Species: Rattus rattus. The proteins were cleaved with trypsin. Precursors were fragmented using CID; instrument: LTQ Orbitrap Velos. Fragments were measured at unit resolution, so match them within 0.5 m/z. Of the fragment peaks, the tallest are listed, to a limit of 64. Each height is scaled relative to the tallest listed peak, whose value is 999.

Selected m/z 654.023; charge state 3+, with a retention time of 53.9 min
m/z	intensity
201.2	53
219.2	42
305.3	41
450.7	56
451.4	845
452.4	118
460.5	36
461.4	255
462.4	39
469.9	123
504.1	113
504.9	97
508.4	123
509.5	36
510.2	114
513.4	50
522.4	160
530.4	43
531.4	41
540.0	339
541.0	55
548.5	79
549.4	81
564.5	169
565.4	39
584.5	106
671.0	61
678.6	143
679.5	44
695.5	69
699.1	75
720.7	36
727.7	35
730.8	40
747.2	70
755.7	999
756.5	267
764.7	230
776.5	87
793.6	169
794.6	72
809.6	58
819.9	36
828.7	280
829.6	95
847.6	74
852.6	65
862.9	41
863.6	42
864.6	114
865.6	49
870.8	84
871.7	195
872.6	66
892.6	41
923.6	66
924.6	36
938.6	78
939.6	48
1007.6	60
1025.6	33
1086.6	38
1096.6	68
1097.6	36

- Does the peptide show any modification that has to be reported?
  Yes, it has an iTRAQ 8-plex tag on the N-terminus and an iTRAQ 8-plex tag on K13.

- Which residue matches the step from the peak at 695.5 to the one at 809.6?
  The spacing of 114.1 matches asparagine (N), whose residue mass is 114.0.

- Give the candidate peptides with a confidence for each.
  [iTRAQ8plex]-GVSFNESAADNLK[iTRAQ8plex], 99%

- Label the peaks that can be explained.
  b12++ = 755.7; y1+ = 451.4; b8-H2O++ = 540.0; b2+ = 461.4; y2+ = 564.5; y4+ = 793.6; y3+ = 678.6; b6++ = 469.9; y1+ 13C = 452.4; y5+ = 864.6; b9++ = 584.5; y4-NH3+ = 776.5; b3+ = 548.5; b6+ = 938.6; y5-NH3+ = 847.6; y4+ 13C = 794.6; b4+ = 695.5; b8+ = 1096.6; b7-H2O+ = 1007.6; b5+ = 809.6; b7++ = 513.4; y5+ 13C = 865.6; b6+ 13C = 939.6; y3+ 13C = 679.5; b3-H2O+ = 530.4; b2+ 13C = 462.4; y2+ 13C = 565.4; b8+ 13C = 1097.6; b7+ = 1025.6

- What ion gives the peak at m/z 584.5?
  m/z 584.5 corresponds to b9++, i.e. the first 9 residues (GVSFNESAA), charge 2+.